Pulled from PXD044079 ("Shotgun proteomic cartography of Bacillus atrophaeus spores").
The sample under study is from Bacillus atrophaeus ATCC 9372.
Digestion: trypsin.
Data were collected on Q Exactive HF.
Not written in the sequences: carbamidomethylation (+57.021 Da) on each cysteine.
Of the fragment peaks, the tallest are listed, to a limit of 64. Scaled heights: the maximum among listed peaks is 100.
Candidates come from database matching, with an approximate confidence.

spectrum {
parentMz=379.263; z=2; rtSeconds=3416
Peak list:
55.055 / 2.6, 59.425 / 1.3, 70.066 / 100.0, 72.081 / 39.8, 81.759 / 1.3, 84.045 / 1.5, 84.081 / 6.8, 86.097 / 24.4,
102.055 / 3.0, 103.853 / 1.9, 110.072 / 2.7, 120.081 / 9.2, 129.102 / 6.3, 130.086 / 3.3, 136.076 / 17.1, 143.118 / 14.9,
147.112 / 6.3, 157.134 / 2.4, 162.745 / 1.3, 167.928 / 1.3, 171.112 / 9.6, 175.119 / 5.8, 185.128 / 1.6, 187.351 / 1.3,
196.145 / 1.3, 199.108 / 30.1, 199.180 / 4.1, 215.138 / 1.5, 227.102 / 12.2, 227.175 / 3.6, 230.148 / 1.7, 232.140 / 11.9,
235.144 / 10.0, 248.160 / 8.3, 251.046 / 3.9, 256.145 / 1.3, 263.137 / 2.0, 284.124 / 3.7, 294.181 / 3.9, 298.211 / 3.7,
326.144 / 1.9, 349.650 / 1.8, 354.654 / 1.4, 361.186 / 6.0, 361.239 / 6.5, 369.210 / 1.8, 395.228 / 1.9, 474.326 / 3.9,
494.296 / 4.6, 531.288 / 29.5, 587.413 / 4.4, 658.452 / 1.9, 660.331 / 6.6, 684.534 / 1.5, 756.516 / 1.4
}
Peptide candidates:
1. VAIIITK	0.99
Mods: none
Monoisotopic mass: 756.5109 Da
Intensity explained: 32%
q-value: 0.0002
Protein's organism: Bacillus atrophaeus
Residues the ladder does not order: none
Peak assignments: 72.08 [immonium V]; 86.10 [immonium L/I]; 143.12 [a2]; 171.11 [b2]; 248.16 [y2]; 84.08 [immonium K-NH3]; 361.24 [y3]; 129.10 [y1-H2O]; 147.11 [y1]; 587.41 [y5]; 474.33 [y4]; 298.21 [int AII]; 130.09 [y1-NH3]; 658.45 [y6]; 230.15 [y2-H2O]